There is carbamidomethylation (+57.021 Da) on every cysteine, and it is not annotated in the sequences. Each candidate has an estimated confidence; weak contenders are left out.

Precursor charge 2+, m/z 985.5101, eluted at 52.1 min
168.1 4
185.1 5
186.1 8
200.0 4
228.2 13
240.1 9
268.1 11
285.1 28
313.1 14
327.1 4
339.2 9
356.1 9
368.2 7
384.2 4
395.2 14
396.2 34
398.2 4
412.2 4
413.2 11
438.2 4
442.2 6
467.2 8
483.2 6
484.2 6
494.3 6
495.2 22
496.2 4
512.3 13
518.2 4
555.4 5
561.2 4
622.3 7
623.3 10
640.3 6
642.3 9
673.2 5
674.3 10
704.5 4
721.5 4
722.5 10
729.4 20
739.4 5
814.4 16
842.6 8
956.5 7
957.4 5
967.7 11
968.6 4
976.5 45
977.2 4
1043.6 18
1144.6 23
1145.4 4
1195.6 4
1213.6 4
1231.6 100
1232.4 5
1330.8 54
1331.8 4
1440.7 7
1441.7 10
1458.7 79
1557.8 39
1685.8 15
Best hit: QGVQVQVSTSNISSLEGAR(+10)
Match confidence: 99%
Calculated mass: 1969.0104 Da | Mass error: -2.4 ppm | Cleavages seen: 16 of 18 | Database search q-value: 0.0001 | Measured neutral mass: 1969.006 Da | Residues the ladder does not order: Q1-G2, G17-A18
Marked peaks: 185.1: y1, 186.1: b2, 268.1: b3-NH3, 285.1: b3, 313.1: y3, 395.2: b4-H2O, 396.2: b4-NH3, 413.2: b4, 442.2: y4, 484.2: a5, 494.3: b5-H2O, 495.2: b5-NH3, 496.2: b5-NH3 iso1, 512.3: b5, 555.4: y5, 622.3: b6-H2O, 623.3: b6-NH3, 640.3: b6, 642.3: y6, 721.5: b7-H2O, 722.5: b7-NH3, 729.4: y7, 739.4: b7, 842.6: y8, 956.5: y9, 957.4: y9 iso1, 976.5: prec-H2O++, 1043.6: y10, 1144.6: y11, 1213.6: y12-H2O, 1231.6: y12, 1232.4: y12 iso1, 1330.8: y13, 1331.8: y13 iso1, 1440.7: y14-H2O, 1441.7: y14-NH3, 1458.7: y14, 1557.8: y15, 1685.8: y16

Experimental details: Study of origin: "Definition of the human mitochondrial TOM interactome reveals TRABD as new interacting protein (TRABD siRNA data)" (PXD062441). Taxon: Homo sapiens. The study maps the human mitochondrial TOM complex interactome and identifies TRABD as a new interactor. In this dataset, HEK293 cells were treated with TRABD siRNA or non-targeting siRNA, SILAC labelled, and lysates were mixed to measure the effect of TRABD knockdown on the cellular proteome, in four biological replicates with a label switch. Sample details: strain: HEK293 Flp-In T-REx; material: whole cell lysate; medium: SILAC DMEM high glucose with 10% dialyzed FBS; time: 72 h after siRNA transfection; silac mix: TRABD siRNA versus non-targeting siRNA. Proteins were digested with trypsin. Instrument: Orbitrap Ascend; fragmentation: HCD. Fragments were measured at unit resolution, so match them within 0.5 m/z.